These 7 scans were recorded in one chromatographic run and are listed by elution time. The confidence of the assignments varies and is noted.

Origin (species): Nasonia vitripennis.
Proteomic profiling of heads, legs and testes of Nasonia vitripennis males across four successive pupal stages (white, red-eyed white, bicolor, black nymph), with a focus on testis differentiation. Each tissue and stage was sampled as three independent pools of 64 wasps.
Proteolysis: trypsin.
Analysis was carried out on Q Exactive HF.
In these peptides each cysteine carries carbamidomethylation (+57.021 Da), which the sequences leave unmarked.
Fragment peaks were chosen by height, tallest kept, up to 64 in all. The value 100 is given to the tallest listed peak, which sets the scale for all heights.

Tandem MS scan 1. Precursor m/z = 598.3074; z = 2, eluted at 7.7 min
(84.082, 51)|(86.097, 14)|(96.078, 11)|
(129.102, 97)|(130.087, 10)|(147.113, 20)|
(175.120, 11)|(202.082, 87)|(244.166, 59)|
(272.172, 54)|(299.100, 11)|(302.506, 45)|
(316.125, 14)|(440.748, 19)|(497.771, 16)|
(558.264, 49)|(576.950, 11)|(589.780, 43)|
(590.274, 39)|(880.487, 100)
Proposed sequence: SNNPNAPEKPK [good]
Monoisotopic mass: 1194.5993 Da
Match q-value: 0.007
Ions assigned:
(84.082, 51) "Imm-K-NH3"|(86.097, 14) "?"|(96.078, 11) "?"|
(129.102, 97) "y1-H2O"|(130.087, 10) "y1-NH3"|(147.113, 20) "y1"|
(175.120, 11) "?"|(202.082, 87) "b2"|(244.166, 59) "y2"|
(272.172, 54) "?"|(299.100, 11) "b3-NH3"|(302.506, 45) "?"|
(316.125, 14) "b3"|(440.748, 19) "y8^2"|(497.771, 16) "y9^2"|
(558.264, 49) "?"|(576.950, 11) "?"|(589.780, 43) "?"|
(590.274, 39) "?"|(880.487, 100) "y8"

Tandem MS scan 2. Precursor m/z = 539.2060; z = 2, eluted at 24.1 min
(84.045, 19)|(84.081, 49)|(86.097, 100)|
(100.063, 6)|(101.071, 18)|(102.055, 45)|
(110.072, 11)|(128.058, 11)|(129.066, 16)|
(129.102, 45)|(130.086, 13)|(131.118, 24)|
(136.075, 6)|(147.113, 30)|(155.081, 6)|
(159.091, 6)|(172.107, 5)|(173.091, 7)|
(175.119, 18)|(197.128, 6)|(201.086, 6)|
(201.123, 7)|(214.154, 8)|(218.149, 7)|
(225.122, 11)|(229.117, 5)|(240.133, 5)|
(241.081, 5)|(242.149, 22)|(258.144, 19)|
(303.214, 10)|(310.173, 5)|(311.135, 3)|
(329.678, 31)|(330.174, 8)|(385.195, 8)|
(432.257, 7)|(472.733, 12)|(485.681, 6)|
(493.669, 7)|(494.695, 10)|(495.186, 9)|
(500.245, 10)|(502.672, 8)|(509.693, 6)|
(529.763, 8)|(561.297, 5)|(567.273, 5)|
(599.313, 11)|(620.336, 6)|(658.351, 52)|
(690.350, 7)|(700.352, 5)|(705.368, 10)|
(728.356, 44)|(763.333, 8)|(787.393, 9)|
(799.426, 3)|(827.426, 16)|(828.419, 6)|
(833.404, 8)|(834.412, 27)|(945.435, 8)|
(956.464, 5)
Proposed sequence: unidentified

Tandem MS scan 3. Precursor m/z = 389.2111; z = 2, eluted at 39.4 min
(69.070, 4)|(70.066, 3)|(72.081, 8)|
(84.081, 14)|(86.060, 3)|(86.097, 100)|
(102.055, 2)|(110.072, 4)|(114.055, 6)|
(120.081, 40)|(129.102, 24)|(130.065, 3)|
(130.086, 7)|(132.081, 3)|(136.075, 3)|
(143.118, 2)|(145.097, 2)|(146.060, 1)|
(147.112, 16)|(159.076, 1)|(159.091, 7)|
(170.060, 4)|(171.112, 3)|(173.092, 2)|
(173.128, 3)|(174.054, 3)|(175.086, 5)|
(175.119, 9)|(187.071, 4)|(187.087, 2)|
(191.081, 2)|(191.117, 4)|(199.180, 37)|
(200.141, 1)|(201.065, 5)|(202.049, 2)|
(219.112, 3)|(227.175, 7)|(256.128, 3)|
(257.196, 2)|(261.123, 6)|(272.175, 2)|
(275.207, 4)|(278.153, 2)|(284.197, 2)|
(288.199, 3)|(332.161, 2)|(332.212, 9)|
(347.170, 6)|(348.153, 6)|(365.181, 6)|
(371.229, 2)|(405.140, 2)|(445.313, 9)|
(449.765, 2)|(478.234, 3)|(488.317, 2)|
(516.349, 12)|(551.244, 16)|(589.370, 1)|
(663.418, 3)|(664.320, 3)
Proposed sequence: ILSGMEK [tentative] or AVEISMK [speculative]
Ions assigned (best match):
(69.070, 4) "?"|(70.066, 3) "?"|(72.081, 8) "?"|
(84.081, 14) "Imm-K-NH3"|(86.060, 3) "?"|(86.097, 100) "Imm-L/I"|
(102.055, 2) "Imm-E"|(110.072, 4) "?"|(114.055, 6) "?"|
(120.081, 40) "?"|(129.102, 24) "y1-H2O"|(130.065, 3) "?"|
(130.086, 7) "y1-NH3"|(132.081, 3) "?"|(136.075, 3) "?"|
(143.118, 2) "?"|(145.097, 2) "?"|(146.060, 1) "?"|
(147.112, 16) "y1"|(159.076, 1) "?"|(159.091, 7) "?"|
(170.060, 4) "?"|(171.112, 3) "?"|(173.092, 2) "?"|
(173.128, 3) "?"|(174.054, 3) "?"|(175.086, 5) "?"|
(175.119, 9) "?"|(187.071, 4) "?"|(187.087, 2) "?"|
(191.081, 2) "?"|(191.117, 4) "?"|(199.180, 37) "a2"|
(200.141, 1) "?"|(201.065, 5) "?"|(202.049, 2) "?"|
(219.112, 3) "?"|(227.175, 7) "b2"|(256.128, 3) "?"|
(257.196, 2) "?"|(261.123, 6) "?"|(272.175, 2) "?"|
(275.207, 4) "?"|(278.153, 2) "?"|(284.197, 2) "?"|
(288.199, 3) "?"|(332.161, 2) "?"|(332.212, 9) "?"|
(347.170, 6) "?"|(348.153, 6) "?"|(365.181, 6) "?"|
(371.229, 2) "b4"|(405.140, 2) "int(SGME)"|(445.313, 9) "?"|
(449.765, 2) "?"|(478.234, 3) "?"|(488.317, 2) "?"|
(516.349, 12) "?"|(551.244, 16) "y5"|(589.370, 1) "?"|
(663.418, 3) "?"|(664.320, 3) "?"

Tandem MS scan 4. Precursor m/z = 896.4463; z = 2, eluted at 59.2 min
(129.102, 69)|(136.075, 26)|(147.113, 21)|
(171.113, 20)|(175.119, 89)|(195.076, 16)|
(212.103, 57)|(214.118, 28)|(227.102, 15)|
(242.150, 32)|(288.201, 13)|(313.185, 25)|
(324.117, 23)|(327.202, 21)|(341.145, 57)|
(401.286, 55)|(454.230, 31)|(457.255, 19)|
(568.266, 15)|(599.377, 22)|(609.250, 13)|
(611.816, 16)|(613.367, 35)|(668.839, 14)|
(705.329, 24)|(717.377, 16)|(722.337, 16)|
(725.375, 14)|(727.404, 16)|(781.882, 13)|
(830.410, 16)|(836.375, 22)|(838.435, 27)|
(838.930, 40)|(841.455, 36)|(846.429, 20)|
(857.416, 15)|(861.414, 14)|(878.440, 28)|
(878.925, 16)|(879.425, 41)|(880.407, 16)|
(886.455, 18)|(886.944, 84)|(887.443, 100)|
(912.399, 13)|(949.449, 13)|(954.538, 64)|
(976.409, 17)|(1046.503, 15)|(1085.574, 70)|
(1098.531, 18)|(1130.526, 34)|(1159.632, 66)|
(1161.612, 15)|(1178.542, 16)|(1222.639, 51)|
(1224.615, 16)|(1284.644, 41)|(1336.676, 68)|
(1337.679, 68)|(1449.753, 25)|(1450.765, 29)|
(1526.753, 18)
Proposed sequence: no peptide assigned

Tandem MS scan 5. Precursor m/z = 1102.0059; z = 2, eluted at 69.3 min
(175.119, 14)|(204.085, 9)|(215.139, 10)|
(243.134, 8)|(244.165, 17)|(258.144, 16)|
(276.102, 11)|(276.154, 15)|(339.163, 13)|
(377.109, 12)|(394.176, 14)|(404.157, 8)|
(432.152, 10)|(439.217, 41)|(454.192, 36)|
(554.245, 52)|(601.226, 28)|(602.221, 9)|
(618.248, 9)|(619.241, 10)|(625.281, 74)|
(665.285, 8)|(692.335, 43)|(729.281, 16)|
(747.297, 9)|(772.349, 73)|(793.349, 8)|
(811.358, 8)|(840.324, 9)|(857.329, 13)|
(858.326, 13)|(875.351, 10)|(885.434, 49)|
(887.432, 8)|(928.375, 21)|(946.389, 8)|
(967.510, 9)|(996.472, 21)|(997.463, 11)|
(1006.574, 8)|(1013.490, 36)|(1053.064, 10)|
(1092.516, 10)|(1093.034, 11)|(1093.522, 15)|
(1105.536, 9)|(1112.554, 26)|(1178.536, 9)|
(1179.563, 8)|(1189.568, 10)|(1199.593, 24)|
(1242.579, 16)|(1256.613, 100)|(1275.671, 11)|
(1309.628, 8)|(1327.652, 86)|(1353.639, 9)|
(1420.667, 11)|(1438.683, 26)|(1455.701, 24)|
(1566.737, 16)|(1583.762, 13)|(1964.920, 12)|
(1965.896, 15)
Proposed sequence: unidentified

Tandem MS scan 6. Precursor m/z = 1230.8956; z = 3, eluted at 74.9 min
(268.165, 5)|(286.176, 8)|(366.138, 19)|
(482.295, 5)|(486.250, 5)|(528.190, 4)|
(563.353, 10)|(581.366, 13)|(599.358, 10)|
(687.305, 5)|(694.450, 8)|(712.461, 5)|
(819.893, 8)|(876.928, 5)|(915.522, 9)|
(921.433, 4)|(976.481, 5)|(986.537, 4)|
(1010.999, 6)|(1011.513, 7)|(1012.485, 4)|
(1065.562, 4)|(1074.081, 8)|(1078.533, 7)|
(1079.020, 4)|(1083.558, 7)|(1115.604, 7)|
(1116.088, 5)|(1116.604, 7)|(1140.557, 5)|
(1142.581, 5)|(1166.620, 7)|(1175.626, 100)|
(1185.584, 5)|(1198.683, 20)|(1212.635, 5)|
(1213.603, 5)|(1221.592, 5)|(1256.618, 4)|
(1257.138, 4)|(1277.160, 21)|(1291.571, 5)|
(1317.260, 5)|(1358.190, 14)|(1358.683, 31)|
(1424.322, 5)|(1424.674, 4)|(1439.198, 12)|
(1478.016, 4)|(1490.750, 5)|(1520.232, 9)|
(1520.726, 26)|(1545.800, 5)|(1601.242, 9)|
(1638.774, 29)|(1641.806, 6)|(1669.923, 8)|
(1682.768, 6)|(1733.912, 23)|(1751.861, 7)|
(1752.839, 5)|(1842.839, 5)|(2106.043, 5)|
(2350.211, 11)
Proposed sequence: unknown

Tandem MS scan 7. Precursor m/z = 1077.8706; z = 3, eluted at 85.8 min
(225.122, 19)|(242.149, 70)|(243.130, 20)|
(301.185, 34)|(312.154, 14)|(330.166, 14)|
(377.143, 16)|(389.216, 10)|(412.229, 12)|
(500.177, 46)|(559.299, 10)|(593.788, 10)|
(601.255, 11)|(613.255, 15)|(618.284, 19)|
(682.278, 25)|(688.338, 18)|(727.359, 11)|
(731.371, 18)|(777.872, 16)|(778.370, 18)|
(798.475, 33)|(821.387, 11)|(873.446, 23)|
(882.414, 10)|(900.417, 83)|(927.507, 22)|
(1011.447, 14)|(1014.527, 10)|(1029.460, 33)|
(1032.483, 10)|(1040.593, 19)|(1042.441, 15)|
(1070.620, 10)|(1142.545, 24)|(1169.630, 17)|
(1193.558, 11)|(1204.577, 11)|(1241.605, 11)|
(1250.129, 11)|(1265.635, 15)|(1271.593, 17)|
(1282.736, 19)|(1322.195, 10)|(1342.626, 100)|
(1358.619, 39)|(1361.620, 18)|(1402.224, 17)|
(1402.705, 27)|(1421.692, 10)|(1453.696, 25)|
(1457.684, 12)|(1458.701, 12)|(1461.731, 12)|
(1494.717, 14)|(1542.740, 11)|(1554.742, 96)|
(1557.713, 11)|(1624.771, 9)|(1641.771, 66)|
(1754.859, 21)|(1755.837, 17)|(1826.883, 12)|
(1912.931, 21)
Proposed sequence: LESVCLCDDLRPQSYILEIEPLIQEAK [good]
Monoisotopic mass: 3230.6203 Da
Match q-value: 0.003
Ions assigned:
(225.122, 19) "b2-H2O"|(242.149, 70) "?"|(243.130, 20) "b2"|
(301.185, 34) "?"|(312.154, 14) "b3-H2O"|(330.166, 14) "b3"|
(377.143, 16) "?"|(389.216, 10) "?"|(412.229, 12) "?"|
(500.177, 46) "?"|(559.299, 10) "?"|(593.788, 10) "?"|
(601.255, 11) "?"|(613.255, 15) "?"|(618.284, 19) "?"|
(682.278, 25) "?"|(688.338, 18) "?"|(727.359, 11) "?"|
(731.371, 18) "?"|(777.872, 16) "?"|(778.370, 18) "?"|
(798.475, 33) "y7"|(821.387, 11) "?"|(873.446, 23) "?"|
(882.414, 10) "?"|(900.417, 83) "?"|(927.507, 22) "y8"|
(1011.447, 14) "?"|(1014.527, 10) "?"|(1029.460, 33) "?"|
(1032.483, 10) "?"|(1040.593, 19) "y9"|(1042.441, 15) "?"|
(1070.620, 10) "y18^2"|(1142.545, 24) "?"|(1169.630, 17) "y10"|
(1193.558, 11) "?"|(1204.577, 11) "?"|(1241.605, 11) "?"|
(1250.129, 11) "?"|(1265.635, 15) "y21^2"|(1271.593, 17) "?"|
(1282.736, 19) "y11"|(1322.195, 10) "y22^2"|(1342.626, 100) "?"|
(1358.619, 39) "?"|(1361.620, 18) "b11"|(1402.224, 17) "y23^2"|
(1402.705, 27) "?"|(1421.692, 10) "?"|(1453.696, 25) "?"|
(1457.684, 12) "?"|(1458.701, 12) "?"|(1461.731, 12) "?"|
(1494.717, 14) "?"|(1542.740, 11) "?"|(1554.742, 96) "?"|
(1557.713, 11) "?"|(1624.771, 9) "?"|(1641.771, 66) "?"|
(1754.859, 21) "?"|(1755.837, 17) "?"|(1826.883, 12) "?"|
(1912.931, 21) "?"